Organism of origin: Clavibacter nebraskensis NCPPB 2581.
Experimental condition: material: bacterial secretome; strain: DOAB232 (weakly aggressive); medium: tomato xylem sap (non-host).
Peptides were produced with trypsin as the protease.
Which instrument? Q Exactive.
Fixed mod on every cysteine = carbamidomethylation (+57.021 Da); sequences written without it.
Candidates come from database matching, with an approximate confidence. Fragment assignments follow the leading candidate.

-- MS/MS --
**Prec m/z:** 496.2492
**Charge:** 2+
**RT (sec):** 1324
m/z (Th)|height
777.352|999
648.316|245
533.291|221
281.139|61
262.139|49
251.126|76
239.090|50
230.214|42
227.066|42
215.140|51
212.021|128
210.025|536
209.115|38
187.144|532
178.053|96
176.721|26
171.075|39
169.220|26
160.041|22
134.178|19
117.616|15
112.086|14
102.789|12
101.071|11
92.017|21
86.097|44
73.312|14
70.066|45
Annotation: 262.14 is y(2) | 533.29 is y(5) | 648.32 is y(6) | 777.35 is y(7) | 215.14 is b(2) | 187.14 is a(2) | 86.10 is imm(L/I)
Likeliest peptide: TLEDTGIDK
Reliability: 0.95
Runners-up: none close
Chemical formula: C41H70N10O18 | Bonds covered: 4 of 8 | Observed mass: 990.484 Da